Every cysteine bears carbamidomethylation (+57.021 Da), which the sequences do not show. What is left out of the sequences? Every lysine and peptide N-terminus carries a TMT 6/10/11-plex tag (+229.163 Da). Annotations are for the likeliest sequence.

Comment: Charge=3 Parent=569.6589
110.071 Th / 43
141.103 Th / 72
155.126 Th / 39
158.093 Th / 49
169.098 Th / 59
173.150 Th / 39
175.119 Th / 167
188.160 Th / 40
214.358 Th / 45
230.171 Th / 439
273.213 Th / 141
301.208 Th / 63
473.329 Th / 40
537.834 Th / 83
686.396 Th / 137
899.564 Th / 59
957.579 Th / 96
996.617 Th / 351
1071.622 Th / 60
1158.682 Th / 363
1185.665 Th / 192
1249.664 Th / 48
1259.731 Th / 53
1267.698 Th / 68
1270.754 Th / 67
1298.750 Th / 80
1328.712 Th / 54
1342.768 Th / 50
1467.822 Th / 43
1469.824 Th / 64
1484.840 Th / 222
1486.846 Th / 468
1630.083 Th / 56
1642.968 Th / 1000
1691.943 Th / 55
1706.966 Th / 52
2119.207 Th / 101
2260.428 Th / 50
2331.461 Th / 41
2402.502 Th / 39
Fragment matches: 158.093 is y1-NH3; 175.119 is y1; 230.171 is whole tag; 273.213 is a1; 301.208 is b1; 686.396 is y6; 957.579 is b5-CH4SO; 1071.622 is b6-CH4SO; 1158.682 is y8; 1185.665 is b7-CH4SO; 1249.664 is b7; 1259.731 is y9; 1298.750 is b8-CH4SO; 1342.768 is y10-CH4SO; 1706.966 is parent
Call: AM(ox)TKDNNLLGR, probability 99%
Elemental formula: C66[13C]8H129N19[15N]2O22S
Theoretical neutral mass: 1705.9551 Da
Precursor error: -0.1 ppm
Intensity explained: 38%
Backbone bonds with an ion: 6 of 10
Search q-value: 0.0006
Stretches of unproven order: K4-D5, L8-G10

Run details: Sample origin: Homo sapiens. The sample: strain: iPSC line with NKX2-1 GFP and SFTPC tdTomato reporters; material: iPSC-derived alveolar epithelial type 2 cells; genotype: doxycycline-inducible KRAS G12D in AAVS1; extract: whole proteome; tmt mix: doxycycline vs vehicle. Protease for the digest: trypsin. MS/MS acquired on Q Exactive HF-X. Processing: isotope clusters collapsed and converted to charge 1; other peaks left as measured.